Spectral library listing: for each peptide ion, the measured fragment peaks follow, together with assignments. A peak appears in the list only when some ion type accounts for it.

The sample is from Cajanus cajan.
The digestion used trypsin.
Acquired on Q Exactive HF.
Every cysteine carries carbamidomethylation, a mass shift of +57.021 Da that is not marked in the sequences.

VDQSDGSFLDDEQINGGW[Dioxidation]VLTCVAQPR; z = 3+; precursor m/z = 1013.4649
175.119 237 y(1)
229.118 281 internal LD
272.171 999 y(2)
333.120 88 internal GGW[Dioxidation]
400.230 391 y(3)
447.161 170 internal NGGW[Dioxidation]
471.268 310 y(4)
570.336 227 y(5)
730.366 419 y(6)
831.414 871 y(7)
944.498 898 y(8)
1043.566 258 y(9)
1261.639 82 y(10)
1318.658 244 y(11)
1375.674 250 y(12)
1489.721 331 y(13)
Estimated probability: 0.90

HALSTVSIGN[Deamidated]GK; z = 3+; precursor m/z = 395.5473
130.086 132 y(1)-NH3
147.113 198 y(1)
173.129 669 internal LS-CO
181.109 235 a(2)
186.124 131 y(2)-H2O
187.108 94 y(2)-NH3
201.123 133 internal LS
204.134 901 y(2)
209.103 918 b(2)
301.150 123 y(3)-H2O
304.177 554 b(3)-H2O
319.161 368 y(3)
322.187 344 b(3)
358.172 280 y(4)-H2O
376.183 999 y(4)
391.209 253 b(4)-H2O
409.220 75 b(4)
489.268 171 y(5)
492.257 461 b(5)-H2O
510.266 221 b(5)
558.289 91 y(6)-H2O
576.299 503 y(6)
678.356 75 b(7)-H2O
Estimated probability: 0.99